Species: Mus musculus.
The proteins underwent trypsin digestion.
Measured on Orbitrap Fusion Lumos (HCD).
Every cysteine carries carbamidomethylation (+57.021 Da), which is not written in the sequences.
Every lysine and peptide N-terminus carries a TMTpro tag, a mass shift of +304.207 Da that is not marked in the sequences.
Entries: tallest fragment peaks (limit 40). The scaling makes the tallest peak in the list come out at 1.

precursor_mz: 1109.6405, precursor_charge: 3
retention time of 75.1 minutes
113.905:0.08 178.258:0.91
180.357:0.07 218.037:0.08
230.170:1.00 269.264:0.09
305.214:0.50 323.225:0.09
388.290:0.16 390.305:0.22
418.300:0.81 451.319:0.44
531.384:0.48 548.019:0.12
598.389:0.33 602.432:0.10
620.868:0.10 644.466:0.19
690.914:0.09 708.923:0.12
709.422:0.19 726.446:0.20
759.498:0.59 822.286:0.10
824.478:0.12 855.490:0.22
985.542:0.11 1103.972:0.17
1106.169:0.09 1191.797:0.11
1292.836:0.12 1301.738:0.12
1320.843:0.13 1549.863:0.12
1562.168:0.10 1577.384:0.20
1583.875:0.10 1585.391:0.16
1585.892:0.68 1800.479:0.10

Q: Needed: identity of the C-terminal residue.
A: Lysine, i.e. K.

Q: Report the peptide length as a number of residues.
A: Its length is 16 residues.

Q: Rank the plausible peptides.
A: IIIDKEYYYTKEEQFK (99%)

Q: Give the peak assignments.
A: 451.319 = y1 | 598.389 = y2 | 726.446 = y3 | 855.490 = y4 | 708.923 = y6++ | 418.300 = b1 | 531.384 = b2 | 644.466 = b3 | 759.498 = b4 | 1191.797 = b5 | 1320.843 = b6 | 709.422 = y3-NH3 | 390.305 = a1 | 1103.972 = parent-NH3+++ | 305.214 = whole tag